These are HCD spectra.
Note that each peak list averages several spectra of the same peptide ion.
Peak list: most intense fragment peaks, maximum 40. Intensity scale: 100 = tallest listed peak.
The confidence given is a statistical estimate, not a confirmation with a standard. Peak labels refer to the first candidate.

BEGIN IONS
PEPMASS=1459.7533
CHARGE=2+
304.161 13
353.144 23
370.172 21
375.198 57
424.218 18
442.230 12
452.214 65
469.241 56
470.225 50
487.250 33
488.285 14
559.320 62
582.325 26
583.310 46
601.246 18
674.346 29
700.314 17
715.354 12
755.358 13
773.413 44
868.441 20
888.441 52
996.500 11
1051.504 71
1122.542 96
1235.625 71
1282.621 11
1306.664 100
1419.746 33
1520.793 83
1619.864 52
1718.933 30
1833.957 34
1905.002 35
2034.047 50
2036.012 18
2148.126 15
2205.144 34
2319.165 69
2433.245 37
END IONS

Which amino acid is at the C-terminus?
Arginine, symbol R.

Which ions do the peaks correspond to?
y2 +ER: 304.161
y3 +A: 375.198
y4 +I: 488.285
y5 +A: 559.320
y6 +D: 674.346
y7 +V: 773.413
y8 +D: 888.441
y9 +Y: 1051.504
y10 +A: 1122.542
y11 +L: 1235.625
y12 +A: 1306.664
y13 +L: 1419.746
y14 +T: 1520.793
y15 +V: 1619.864
y16 +V: 1718.933
y17 +D: 1833.957
y18 +A: 1905.002
y19 +E: 2034.047
y22 +N(+0.98)GI: 2319.165
b5: 487.250
b7 +IN(+0.98): 715.354
b4-H2O: 370.172
b5-H2O: 469.241
b5-NH3: 470.225
b6-H2O: 582.325
b6-NH3: 583.310
b8-NH3: 755.358
b9-NH3: 868.441
b10-H2O: 996.500
b13-NH3: 1282.621

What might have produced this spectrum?
1. QATSVIN(+0.98)GIEADVVTLALAYDVDAIAER [0.99]

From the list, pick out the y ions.
y2, y3, y4, y5, y6, y7, y8, y9, y10, y11, y12, y13, y14, y15, y16, y17, y18, y19 and y22.

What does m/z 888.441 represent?
That peak, m/z 888.441, is y8: the last 8 residues (DVDAIAER), charge 1+.

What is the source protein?
Sulfate-binding protein (sbp, P0AG78), residues 67 to 94.

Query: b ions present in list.
b5 and b7.